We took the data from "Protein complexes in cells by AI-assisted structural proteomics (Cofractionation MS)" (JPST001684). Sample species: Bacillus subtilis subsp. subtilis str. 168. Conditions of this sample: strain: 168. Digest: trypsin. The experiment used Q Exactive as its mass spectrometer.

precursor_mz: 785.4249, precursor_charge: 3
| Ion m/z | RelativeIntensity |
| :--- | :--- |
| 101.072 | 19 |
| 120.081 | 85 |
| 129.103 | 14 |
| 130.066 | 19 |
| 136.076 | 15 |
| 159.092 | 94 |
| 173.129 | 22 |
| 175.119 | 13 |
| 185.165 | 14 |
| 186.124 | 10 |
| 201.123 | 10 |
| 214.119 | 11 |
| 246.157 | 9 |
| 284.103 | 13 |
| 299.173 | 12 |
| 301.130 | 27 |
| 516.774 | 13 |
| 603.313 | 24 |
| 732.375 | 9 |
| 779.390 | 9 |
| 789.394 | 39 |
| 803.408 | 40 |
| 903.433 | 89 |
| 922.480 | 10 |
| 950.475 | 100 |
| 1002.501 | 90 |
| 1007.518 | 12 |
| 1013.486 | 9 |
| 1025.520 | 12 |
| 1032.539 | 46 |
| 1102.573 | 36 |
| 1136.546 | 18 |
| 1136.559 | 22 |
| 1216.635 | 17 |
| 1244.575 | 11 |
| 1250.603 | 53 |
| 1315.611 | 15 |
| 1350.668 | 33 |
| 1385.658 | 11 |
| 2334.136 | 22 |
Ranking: unknown
Measured neutral mass: 2353.253 Da